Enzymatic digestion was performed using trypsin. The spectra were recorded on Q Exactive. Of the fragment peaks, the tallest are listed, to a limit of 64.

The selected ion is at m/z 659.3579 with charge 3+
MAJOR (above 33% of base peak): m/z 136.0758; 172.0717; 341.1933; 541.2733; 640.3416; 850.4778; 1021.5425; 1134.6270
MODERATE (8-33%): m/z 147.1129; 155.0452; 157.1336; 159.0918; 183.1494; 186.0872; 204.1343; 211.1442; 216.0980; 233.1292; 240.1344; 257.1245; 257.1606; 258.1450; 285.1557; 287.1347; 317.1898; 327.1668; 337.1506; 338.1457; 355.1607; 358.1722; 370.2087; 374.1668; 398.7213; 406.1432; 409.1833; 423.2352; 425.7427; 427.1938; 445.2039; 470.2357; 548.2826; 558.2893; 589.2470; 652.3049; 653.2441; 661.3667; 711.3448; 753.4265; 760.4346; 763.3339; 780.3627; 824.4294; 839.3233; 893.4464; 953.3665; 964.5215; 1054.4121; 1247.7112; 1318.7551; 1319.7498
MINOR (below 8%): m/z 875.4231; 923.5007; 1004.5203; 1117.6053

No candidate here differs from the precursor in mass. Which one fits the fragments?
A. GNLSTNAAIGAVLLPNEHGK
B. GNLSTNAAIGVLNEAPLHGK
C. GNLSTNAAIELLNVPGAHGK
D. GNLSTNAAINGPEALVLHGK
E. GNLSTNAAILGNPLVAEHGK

E

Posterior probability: 99%
Peak identities: 172.0717 b2, 850.4778 y8, 1021.5425 y10, 1134.6270 y11, 541.2733 y5, 640.3416 y6, 341.1933 y3, 155.0452 b2-NH3, 285.1557 b3, 1247.7112 y12, 824.4294 b9-H2O, 183.1494 int PL-CO, 257.1245 int NAA, 425.7427 y8++, 211.1442 int PL, 287.1347 int TNA, 964.5215 y9, 753.4265 y7, 216.0980 int TN, 358.1722 int TNAA, 470.2357 y4, 374.1668 int STNA, 186.0872 int NA, 711.3448 b8-H2O, 257.1606 a3, 338.1457 int AEH, 204.1343 y2, 1319.7498 y13 iso1, 147.1129 y1, 355.1607 b4-NH3, 370.2087 int NAAI, 1318.7551 y13, 1117.6053 y11-NH3, 1004.5203 y10-NH3